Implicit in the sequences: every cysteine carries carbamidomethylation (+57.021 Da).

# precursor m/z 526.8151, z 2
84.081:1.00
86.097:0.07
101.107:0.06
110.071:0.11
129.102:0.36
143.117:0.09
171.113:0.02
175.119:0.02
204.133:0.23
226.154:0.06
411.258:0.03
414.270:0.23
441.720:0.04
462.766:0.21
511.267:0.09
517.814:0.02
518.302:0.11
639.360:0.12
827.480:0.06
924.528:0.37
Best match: KPYLHPLGK, almost certain, 99%
Modifications: none
Molecular formula: C51H81N13O11
Theoretical neutral mass: 1051.6179 Da
Mass error: -2.1 ppm
Share of listed intensity explained: 97%
Backbone bonds with an ion: 4 of 8
Species: Pseudomonas putida
Order not fixed by the main ion series: Y3-H5, P6-L7, G8-K9
Peak identities: 84.081 [Imm-K-NH3], 86.097 [Imm-L/I], 101.107 [a1], 110.071 [Imm-H], 129.102 [y1-H2O], 143.117 [int LG-CO], 171.113 [int LG], 204.133 [y2], 226.154 [b2], 414.270 [y4], 462.766 [y8^2], 511.267 [int PYLH], 517.814 [parent-H2O^2], 518.302 [parent-NH3^2], 639.360 [b5], 827.480 [y7], 924.528 [y8]

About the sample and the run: The sample material stems from Pseudomonas putida KT2440. Conditions of this sample: strain: PaW85 (KT2440 isogenic); material: whole cells; genotype: wild type; medium: M9 glucose + casamino acids; time: mid-log phase. The protein sample was treated with trypsin for digestion. Spectrometer: LTQ Orbitrap XL.